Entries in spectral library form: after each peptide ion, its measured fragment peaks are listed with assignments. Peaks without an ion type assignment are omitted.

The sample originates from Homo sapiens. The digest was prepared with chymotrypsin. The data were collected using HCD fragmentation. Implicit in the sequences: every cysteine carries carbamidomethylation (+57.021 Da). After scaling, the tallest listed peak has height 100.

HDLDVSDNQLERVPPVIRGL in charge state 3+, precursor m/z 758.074
  201.124	4 int DL-CO
  229.119	5 int DL
  253.094	60 b2
  328.187	2 int LDV
  348.168	10 b3-H2O
  366.178	10 b3
  376.246	3 y7++
  481.205	16 b4
  503.831	5 y9++
  552.279	3 a5
  580.274	9 b5
  711.836	6 b12++
  745.946	33 y13++
  751.484	18 y7
  752.071	22 precursor-H2O+++
  761.370	7 b13++
  782.333	10 b7
  803.458	4 y14++
  846.975	32 y15++
  850.555	4 y8
  896.509	39 y16++
  954.023	44 y17++
  1002.056	3 y18-NH3++
  1010.565	100 y18++
  1059.071	3 y19-H2O++
  1059.570	5 y19-NH3++
  1068.079	92 y19++
Chance of being right: 0.99

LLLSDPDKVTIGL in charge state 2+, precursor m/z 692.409
  132.102	12 y1
  171.113	8 y2-H2O
  173.129	3 int LS-CO
  187.145	8 int TI-CO
  189.124	37 y2
  199.181	77 a2
  201.124	8 int LS
  215.140	7 int TI
  227.176	100 b2
  296.198	3 int LLS-H2O
  298.141	8 int LSD-H2O
  302.209	10 y3
  314.209	3 int LLS
  316.152	11 int LSD
  340.261	15 b3
  341.183	15 int PDK
  421.755	4 y8++
  427.293	5 b4
  429.236	5 int LLSD
  440.252	11 int PDKV
  456.211	3 int DPDK
  524.310	5 b5-H2O
  532.805	7 b10-H2O++
  541.300	11 int PDKVT
  541.811	4 b10++
  542.318	9 b5
  630.421	3 y6
  654.385	26 int PDKVTI
  824.491	3 y8-H2O
  842.501	48 y8
  882.496	5 b8
  957.528	11 y9
  963.554	4 b9-H2O
  981.565	13 b9
  1026.550	6 y10-H2O
  1044.561	24 y10
  1064.603	20 b10-H2O
  1082.613	28 b10
  1139.635	3 y11-H2O
  1157.645	20 y11
  1177.687	4 b11-H2O
  1195.697	8 b11
  1252.719	4 b12
Chance of being right: 0.99

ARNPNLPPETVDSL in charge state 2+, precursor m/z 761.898
  132.102	3 y1
  201.124	6 y2-H2O
  203.067	6 int DS
  212.104	5 int NP
  219.135	8 y2
  227.103	4 int PE
  228.146	2 b2
  316.151	6 y3-H2O
  324.157	3 int PPE
  334.162	3 y3
  342.190	4 b3
  382.215	3 b7++
  425.205	4 int PPET
  524.274	3 int PPETV
  536.782	5 b10-H2O++
  542.248	3 int PETVD
  545.788	6 b10++
  553.286	8 b5
  586.317	4 b11-H2O++
  638.375	37 a6
  639.301	21 int PPETVD
  644.327	2 b12-NH3++
  666.371	100 b6
  696.352	4 b13++
  839.417	7 y8-H2O
  857.428	69 y8
  961.524	2 a9
  989.520	15 b9
  1072.556	6 b10-H2O
  1090.568	10 b10
  1161.641	6 a11
  1189.636	10 b11
  1304.663	9 b12
Chance of being right: 0.99

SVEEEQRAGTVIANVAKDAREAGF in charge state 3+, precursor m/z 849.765
  159.113	17 a2
  166.086	16 y1
  187.108	15 b2
  201.124	13 int TV
  205.097	11 y2-H2O
  276.135	14 y3-H2O
  294.145	14 y3
  482.747	14 y9++
  535.251	12 b10-H2O++
  544.256	10 b10++
  556.226	23 b5-H2O
  584.785	18 b11-H2O++
  589.302	15 y11++
  593.790	17 b11++
  624.822	14 y12++
  650.328	52 y6
  685.851	15 b13++
  765.354	41 y7
  792.406	19 b15++
  843.764	11 precursor-H2O+++
  844.095	32 precursor-NH3+++
  893.450	41 y8
  949.487	27 b18++
  964.487	100 y9
  1063.556	20 y10
  1087.503	19 b10
  1177.599	33 y11
  1181.096	16 y22++
  1186.572	51 b11
  1248.635	28 y12
  1299.657	18 b12
  1370.693	18 b13
  1484.739	13 b14
Chance of being right: 0.99

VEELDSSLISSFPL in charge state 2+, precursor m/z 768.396
  132.102	1 y1
  201.124	4 a2
  211.145	1 y2-H2O
  229.119	5 b2
  229.155	100 y2
  259.093	2 int EE
  358.162	4 b3
  376.224	5 y3
  403.183	1 int LDSS
  471.247	2 b4
  487.204	1 int EELD
  586.273	3 b5
  645.311	1 a6
  673.305	1 b6
  742.326	4 b7-H2O
  760.338	3 b7
  845.427	2 a8
  855.411	8 b8-H2O
  873.422	8 b8
  968.497	1 b9-H2O
  969.500	2 b9-H2O iso1
  986.506	4 b9
Chance of being right: 0.99

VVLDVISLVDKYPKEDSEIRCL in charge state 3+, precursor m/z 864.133
  171.150	53 a2
  199.145	52 b2
  201.124	7 int IS
  229.119	8 int LD
  312.229	7 b3
  328.188	17 int VLD
  427.257	38 b4
  498.330	7 a5
  526.326	17 b5
  561.320	11 y4
  623.811	14 y10++
  769.390	19 y12++
  777.395	15 y6
  798.088	27 y20+++
  826.903	9 y13++
  831.111	8 y21+++
  876.438	20 y14++
  892.421	8 y7
  932.980	17 y15++
  976.496	78 y16++
  1021.466	11 y8
  1033.038	77 y17++
  1082.573	29 y18++
  1140.086	58 y19++
  1196.628	100 y20++
  1246.163	6 y21++
  1246.614	37 y10
  1344.781	6 b12
  1409.676	14 y11
  1537.772	6 y12
Chance of being right: 0.99